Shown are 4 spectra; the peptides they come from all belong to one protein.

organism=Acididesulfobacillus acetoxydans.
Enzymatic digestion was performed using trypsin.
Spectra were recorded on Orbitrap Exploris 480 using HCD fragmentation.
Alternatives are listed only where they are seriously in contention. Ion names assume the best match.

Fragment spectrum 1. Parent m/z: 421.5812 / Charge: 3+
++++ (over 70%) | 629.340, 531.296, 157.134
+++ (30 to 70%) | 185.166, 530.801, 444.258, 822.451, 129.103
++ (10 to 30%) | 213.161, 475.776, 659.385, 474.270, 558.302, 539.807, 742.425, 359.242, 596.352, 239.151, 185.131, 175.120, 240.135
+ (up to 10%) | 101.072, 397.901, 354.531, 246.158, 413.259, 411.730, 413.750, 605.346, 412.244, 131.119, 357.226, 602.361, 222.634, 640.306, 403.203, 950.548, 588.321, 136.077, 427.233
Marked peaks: y9-NH3^2 (531.296); a2 (157.134); y9-H2O^2 (530.801); y7 (822.451); y8^2 (475.776); y6 (659.385); y4 (474.270); y9^2 (539.807); y3 (359.242); y10^2 (596.352); b2 (185.131); y1 (175.120); immonium Q (101.072); y10^3 (397.901); y2 (246.158); y7^2 (411.730); y5 (602.361); y8 (950.548); immonium Y (136.077)
Peptide candidates: {"ALQKYGKDIAR": "near certain"}

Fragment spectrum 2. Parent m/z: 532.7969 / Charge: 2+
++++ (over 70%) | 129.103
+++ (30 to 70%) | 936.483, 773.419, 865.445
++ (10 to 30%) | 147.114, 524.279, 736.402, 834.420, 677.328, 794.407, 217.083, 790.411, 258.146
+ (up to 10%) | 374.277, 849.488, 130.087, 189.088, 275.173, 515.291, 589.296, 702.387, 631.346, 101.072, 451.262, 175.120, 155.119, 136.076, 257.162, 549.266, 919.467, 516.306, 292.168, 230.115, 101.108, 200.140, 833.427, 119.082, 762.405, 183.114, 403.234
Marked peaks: y1-H2O (129.103); y8 (936.483); y7 (865.445); y1 (147.114); precursor-NH3^2 (524.279); b6 (677.328); y6 (794.407); b7 (790.411); y2-NH3 (258.146); y1-NH3 (130.087); y2 (275.173); y5 (631.346); immonium Q (101.072); immonium Y (136.076); y2-H2O (257.162); b5 (549.266); a1 (101.108); b2 (200.140); b2-NH3 (183.114)
Peptide candidates: {"KAAYDQIQK": "near certain"}

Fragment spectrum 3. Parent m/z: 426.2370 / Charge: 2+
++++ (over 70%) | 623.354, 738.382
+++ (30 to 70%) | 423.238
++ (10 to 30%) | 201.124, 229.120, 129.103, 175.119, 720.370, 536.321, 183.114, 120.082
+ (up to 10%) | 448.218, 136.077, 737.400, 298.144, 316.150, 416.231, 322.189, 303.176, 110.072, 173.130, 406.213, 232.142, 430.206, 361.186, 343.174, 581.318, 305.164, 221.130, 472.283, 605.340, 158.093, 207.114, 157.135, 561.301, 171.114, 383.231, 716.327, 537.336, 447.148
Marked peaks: y5 (623.354); y6 (738.382); y3 (423.238); a2 (201.124); b2 (229.120); y1 (175.119); y6-H2O (720.370); y4 (536.321); immonium F (120.082); b3-H2O (298.144); b3 (316.150); y2 (322.189); y5-H2O^2 (303.176); y3-NH3 (406.213); y2-NH3 (305.164); y5-H2O (605.340); y1-NH3 (158.093)
Peptide candidates: {"LDSITFR": "near certain"}

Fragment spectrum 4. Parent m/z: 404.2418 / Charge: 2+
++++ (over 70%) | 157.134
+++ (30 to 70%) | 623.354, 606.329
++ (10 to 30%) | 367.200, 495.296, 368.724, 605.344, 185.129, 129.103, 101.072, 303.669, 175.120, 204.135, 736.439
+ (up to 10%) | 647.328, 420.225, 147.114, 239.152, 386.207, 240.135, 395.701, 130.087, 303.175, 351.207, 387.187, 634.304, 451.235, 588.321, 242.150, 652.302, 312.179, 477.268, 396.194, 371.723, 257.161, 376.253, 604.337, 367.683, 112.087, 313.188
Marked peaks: a2 (157.134); y5 (623.354); y5-NH3 (606.329); y3 (367.200); y4 (495.296); y6^2 (368.724); b2 (185.129); y1-H2O (129.103); immonium Q (101.072); y5-NH3^2 (303.669); y2 (204.135); y6 (736.439); internal-QKY (420.225); y1 (147.114); y1-NH3 (130.087); internal-LQ (242.150); y5^2 (312.179); internal-QK (257.161); b3 (313.188)
Peptide candidates: {"ALQKYGK": "near certain"}

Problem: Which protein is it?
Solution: Glutathione-binding protein GsiB (DEACI_1382, A0A8S0WN53).

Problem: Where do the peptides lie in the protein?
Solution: ALQKYGK (183-189), ALQKYGKDIAR (183-193), LDSITFR (228-234), KAAYDQIQK (474-482).

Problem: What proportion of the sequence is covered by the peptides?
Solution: 27 of its 526 residues (5%).